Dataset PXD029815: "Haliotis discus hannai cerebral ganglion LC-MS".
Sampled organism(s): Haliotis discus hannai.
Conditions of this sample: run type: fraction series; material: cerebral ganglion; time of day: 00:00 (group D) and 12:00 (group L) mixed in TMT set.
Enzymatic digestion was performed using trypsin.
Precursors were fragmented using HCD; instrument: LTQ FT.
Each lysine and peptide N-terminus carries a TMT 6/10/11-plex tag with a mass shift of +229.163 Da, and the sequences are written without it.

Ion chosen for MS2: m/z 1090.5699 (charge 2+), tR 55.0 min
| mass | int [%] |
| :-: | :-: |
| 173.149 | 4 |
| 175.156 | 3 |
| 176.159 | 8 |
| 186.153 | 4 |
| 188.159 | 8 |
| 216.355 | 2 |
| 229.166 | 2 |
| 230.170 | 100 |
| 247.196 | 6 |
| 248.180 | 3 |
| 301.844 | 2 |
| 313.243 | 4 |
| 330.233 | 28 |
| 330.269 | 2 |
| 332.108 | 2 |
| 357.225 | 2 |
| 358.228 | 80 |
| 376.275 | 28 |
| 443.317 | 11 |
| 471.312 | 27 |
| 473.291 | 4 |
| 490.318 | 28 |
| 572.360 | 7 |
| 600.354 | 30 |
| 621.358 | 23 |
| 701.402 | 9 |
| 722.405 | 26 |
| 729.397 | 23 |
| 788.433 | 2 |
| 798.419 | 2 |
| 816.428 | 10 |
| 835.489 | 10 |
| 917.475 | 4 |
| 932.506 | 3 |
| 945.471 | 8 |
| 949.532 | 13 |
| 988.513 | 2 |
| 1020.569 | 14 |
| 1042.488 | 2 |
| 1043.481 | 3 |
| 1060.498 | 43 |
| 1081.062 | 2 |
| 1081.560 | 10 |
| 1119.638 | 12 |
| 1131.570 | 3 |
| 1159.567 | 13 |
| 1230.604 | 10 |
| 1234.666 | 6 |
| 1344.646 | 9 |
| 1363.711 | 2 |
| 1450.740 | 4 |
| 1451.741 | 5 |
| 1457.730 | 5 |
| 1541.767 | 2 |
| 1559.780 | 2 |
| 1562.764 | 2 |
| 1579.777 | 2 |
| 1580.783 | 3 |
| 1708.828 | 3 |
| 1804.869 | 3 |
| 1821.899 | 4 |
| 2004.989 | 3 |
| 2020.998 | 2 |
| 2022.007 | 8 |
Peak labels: 376.275 = y1 +K | 490.318 = y2 +N | 621.358 = y3 +M | 722.405 = y4 +T | 835.489 = y5 +L | 949.532 = y6 +N | 1020.569 = y7 +A | 1119.638 = y8 +V | 1234.666 = y9 +D | 1363.711 = y10 +E | 1450.740 = y11 +S | 1579.777 = y12 +E | 1708.828 = y13 +E | 1821.899 = y14 +I | 358.228 = b1 +Q | 471.312 = b2 +I | 600.354 = b3 +E | 729.397 = b4 +E | 816.428 = b5 +S | 945.471 = b6 +E | 1060.498 = b7 +D | 1159.567 = b8 +V | 1230.604 = b9 +A | 1344.646 = b10 +N | 1457.730 = b11 +L | 473.291 = y2-NH3 | 932.506 = y6-NH3 | 1562.764 = y12-NH3 | 1804.869 = y14-NH3 | 798.419 = b5-H2O | 1042.488 = b7-H2O | 1043.481 = b7-NH3 | 330.233 = a1 | 443.317 = a2 | 572.360 = a3 | 701.402 = a4 | 788.433 = a5 | 917.475 = a6 | 1131.570 = a8 | 1081.062 = precursor-H2O 2+ | 1081.560 = precursor-NH3 2+ | 332.108 = int SED | 230.170 = tag ion | 1451.741 = y11 isotope | 1580.783 = y12 isotope
Candidate sequences:
#1 QIEESEDVANLTMNK isolated at M+1: 0.99
Mods: only the fixed ones | Calculated monoisotopic mass: 2178.1244 Da | Explained intensity: 90% | Backbone bonds with an ion: 14 of 14 | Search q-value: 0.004 | Protein match: Paramyosin (A0A286QYA2)